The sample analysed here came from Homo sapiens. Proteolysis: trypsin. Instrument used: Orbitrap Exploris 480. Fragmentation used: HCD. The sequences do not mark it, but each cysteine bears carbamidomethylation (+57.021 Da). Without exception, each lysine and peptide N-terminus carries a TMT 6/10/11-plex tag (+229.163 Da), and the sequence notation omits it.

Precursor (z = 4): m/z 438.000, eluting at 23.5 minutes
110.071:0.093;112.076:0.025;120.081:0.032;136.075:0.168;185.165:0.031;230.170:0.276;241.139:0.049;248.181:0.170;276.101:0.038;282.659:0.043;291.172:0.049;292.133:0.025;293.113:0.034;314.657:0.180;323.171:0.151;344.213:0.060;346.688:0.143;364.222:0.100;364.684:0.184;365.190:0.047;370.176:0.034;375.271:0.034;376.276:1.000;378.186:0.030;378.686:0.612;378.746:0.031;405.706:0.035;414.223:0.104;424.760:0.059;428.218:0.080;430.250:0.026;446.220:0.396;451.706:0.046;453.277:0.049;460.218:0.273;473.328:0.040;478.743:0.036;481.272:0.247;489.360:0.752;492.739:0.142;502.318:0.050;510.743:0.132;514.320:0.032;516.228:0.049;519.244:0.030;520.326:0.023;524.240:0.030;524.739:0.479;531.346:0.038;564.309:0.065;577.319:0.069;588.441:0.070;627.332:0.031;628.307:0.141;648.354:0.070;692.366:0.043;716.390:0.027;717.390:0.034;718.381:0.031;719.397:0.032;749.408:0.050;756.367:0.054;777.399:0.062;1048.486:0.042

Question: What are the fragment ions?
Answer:
| m/z | ion |
|---|---|
| 376.276 | y1 +K |
| 489.360 | y2 +I |
| 344.213 | b1 +N |
| 481.272 | b2 +H |
| 241.139 | b2 2+ |
| 628.307 | b3 +M[+15.9949] |
| 314.657 | b3 2+ |
| 756.367 | b4 +Q |
| 378.686 | b4 2+ |
| 460.218 | b5 2+ +Y |
| 524.739 | b6 2+ +E |
| 564.309 | b3-CH4SO |
| 692.366 | b4-CH4SO |
| 370.176 | b4-NH3 2+ |
| 451.706 | b5-NH3 2+ |
| 516.228 | b6-NH3 2+ |
| 453.277 | a2 |
| 276.101 | internal M[+15.9949]Q |
| 293.113 | internal YE |
| 110.071 | Imm-H |
| 136.075 | Imm-Y |
| 230.170 | whole tag |

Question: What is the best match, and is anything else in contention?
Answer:
1. NHM[+15.9949]QYEIVIK (99%)

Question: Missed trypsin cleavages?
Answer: No missed cleavages.

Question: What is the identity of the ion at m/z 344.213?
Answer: m/z 344.213 is assigned as b1, that is, the first residue (N), charge 1+.

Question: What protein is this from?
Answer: Inter-alpha-trypsin inhibitor heavy chain H1 (ITIH1, P19827), residues 171 to 180.

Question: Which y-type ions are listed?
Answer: y1 and y2.